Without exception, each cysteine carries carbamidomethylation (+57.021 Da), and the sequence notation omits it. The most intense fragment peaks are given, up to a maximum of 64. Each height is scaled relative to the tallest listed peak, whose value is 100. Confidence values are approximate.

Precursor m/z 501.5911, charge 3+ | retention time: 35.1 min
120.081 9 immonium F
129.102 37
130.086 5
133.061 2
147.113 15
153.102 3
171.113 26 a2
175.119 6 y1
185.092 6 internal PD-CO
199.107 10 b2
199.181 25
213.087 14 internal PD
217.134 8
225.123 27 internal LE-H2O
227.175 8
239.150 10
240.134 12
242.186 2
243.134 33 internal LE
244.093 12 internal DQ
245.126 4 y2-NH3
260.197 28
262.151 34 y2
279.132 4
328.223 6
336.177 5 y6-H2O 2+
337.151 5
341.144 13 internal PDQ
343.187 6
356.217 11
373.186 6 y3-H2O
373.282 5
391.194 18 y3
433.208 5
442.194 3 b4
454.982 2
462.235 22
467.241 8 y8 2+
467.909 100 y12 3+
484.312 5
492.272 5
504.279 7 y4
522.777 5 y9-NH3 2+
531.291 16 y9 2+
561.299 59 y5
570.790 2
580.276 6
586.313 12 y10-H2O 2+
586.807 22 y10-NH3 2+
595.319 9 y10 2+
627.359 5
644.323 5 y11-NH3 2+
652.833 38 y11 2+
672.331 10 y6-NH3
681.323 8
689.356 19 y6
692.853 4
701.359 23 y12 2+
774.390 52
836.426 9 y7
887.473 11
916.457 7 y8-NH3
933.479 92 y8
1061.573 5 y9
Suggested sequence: TPDQKPFQGLESR
Assignment confidence: 99%
Modifications: none
Calculated monoisotopic mass: 1501.7525 Da
Error: -0.7 ppm
Explained intensity: 68%
Protein: Early growth response protein 1 (EGR1, P18146)
Residues: 268-280
Organism: Homo sapiens
Neutral mass: 1501.751 Da

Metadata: Sample source (organism): Homo sapiens. Fragmented by HCD.